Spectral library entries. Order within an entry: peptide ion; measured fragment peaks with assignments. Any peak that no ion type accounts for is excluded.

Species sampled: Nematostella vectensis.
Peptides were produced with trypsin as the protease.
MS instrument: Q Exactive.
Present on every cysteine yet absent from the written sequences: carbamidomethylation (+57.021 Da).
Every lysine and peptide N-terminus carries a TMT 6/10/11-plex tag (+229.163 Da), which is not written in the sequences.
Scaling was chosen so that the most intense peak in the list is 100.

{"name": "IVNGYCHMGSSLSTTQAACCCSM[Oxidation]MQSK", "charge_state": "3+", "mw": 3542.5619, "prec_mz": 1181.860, "m_z": [101.071, 110.071, 111.073, 133.042, 136.075, 230.113, 230.169, 269.105, 271.138, 298.095, 301.149, 303.110, 315.258, 321.067, 343.253, 376.274, 414.326, 442.321, 463.306, 481.097, 556.363, 573.353, 574.336, 591.364, 613.384, 722.404, 748.451, 776.447, 805.441, 892.475, 908.481, 936.476, 956.468, 1045.541, 1045.998, 1052.502, 1073.536, 1176.581, 1204.575, 1212.532, 1261.598, 1276.531, 1320.631, 1330.617, 1348.628, 1372.562, 1407.665, 1417.648, 1435.660, 1436.547, 1443.600, 1507.597, 1514.636, 1520.746, 1530.731, 1548.742, 1578.633, 1617.764, 1635.772, 1642.692, 1718.809, 1736.820, 1743.739, 1819.857, 1837.878, 1937.932, 1947.916, 1965.924, 2018.956, 2036.964], "intensity": [4, 76, 3, 22, 6, 6, 58, 4, 3, 3, 5, 3, 18, 9, 33, 41, 4, 21, 66, 3, 13, 3, 8, 38, 15, 36, 12, 38, 16, 25, 12, 58, 12, 34, 3, 20, 100, 12, 45, 23, 46, 9, 14, 32, 34, 27, 10, 58, 26, 10, 22, 10, 16, 14, 44, 18, 5, 32, 21, 5, 17, 6, 3, 16, 9, 5, 14, 20, 6, 15], "annotation": ["immonium Q", "immonium H", "immonium H isotope", "immonium C(cam)", "immonium Y", "int. TQ", "intact tag", "int. HM", "int. VNG", "int. CH", "int. TQA", "int. AAC", "a1", "int. CC", "b1", "y1", "a2", "b2", "y2", "int. CCC", "b3", "y3-H2O", "y3-NH3", "y3", "b4", "y4", "a5", "b5", "y5-CH4SO", "y6-CH4SO", "a6", "b6", "y6", "a7", "b18-NH3 2+", "y7-CH4SO", "b7", "a8", "b8", "y8-CH4SO", "b9", "y8", "a10", "b10-H2O", "b10", "y9-CH4SO", "a11", "b11-H2O", "b11", "y9", "y10-CH4SO", "y10", "y11-CH4SO", "a12", "b12-H2O", "b12", "y11", "b13-H2O", "b13", "y12-CH4SO", "b14-H2O", "b14", "y13-CH4SO", "b15-H2O", "b15", "a16", "b16-H2O", "b16", "b17-H2O", "b17"]}
Conf.: very strong